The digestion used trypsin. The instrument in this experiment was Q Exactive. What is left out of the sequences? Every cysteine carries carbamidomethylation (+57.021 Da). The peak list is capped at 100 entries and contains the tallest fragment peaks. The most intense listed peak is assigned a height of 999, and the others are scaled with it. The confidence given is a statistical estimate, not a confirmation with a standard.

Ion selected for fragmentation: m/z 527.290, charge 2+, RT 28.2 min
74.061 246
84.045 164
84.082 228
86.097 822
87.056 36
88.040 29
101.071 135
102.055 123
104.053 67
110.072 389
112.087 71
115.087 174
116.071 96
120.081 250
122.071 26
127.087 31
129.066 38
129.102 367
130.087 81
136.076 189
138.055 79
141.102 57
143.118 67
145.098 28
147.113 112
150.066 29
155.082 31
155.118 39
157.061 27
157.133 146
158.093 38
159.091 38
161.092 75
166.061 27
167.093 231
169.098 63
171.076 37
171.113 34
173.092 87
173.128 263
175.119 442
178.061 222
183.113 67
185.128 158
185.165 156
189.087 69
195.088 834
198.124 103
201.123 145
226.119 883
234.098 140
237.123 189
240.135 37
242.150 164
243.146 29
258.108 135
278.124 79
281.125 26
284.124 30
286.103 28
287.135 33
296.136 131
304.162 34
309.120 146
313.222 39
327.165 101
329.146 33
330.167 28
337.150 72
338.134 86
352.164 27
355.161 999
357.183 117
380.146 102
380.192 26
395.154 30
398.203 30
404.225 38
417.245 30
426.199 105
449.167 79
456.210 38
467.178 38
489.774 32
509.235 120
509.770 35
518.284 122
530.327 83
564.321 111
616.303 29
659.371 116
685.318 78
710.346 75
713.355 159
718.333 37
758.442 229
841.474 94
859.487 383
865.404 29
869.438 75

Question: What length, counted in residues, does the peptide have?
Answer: It has 9 residues.

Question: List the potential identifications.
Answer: GHTVELLER, 99%

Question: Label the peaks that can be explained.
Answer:
mz,ion
195.088,b(2)
86.097,imm. L/I
175.119,y(1)
110.072,imm. H
859.487,y(7)
74.061,imm. T
167.093,a(2)
758.442,y(6)
84.045,imm. E-18
296.136,b(3)
102.055,imm. E
518.284,p-18^2
659.371,y(5)
841.474,y(7)-18
530.327,y(4)
278.124,b(3)-18
112.087,imm. R-17
158.093,y(1)-17
304.162,y(2)
287.135,y(2)-17
489.774,y(8)-18^2
417.245,y(3)
330.167,internal-TVE

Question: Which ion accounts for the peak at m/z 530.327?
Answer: m/z 530.327 represents y(4), namely the last 4 residues (LLER), charge 1+.

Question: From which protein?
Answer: Kynurenine 3-monooxygenase (kmo, Q1DDU6), residues 29 to 37.

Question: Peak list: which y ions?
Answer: y1, y2, y3, y4, y5, y6 and y7.

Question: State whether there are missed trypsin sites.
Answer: There are none.